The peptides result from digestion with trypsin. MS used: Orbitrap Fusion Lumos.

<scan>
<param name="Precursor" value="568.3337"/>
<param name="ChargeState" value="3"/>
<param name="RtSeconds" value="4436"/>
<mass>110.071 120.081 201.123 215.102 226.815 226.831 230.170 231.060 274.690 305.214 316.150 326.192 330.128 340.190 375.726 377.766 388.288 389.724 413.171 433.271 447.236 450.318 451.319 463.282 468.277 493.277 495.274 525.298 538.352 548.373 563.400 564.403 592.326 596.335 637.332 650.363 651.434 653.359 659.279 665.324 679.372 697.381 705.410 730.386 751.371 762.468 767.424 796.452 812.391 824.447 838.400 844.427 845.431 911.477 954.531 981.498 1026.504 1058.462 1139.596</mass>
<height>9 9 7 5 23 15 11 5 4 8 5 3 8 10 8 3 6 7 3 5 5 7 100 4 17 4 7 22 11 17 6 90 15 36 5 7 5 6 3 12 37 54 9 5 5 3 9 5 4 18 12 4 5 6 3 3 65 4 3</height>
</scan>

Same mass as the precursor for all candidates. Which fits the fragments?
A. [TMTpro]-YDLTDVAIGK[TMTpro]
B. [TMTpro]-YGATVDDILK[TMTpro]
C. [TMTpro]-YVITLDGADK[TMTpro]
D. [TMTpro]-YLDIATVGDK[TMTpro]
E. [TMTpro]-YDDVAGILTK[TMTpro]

[TMTpro]-YGATVDDILK[TMTpro], choice B. Match counts for b and y ions: 2 for A, 10 for B, 2 for C, 2 for D and 2 for E.

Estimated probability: 99%
Fragment ions: y1 (451.319), y2 (564.403), b1 (468.277), b2 (525.298), b3 (596.335), b4 (697.381), b5 (796.452), b6 (911.477), b7 (1026.504), b8 (1139.596), b4-H2O (679.372), internal-TV (201.123), internal-VD (215.102), internal-DD (231.060), internal-TVD (316.150), internal-VDD (330.128), cleaved tag (305.214)
Likely co-fragmented peptide: [TMTpro]-ASEIPSIAITHNPDVFPR [z=4] - b2 (463.282), b3 (592.326), b4 (705.410), y6 (730.386), y7 (844.427)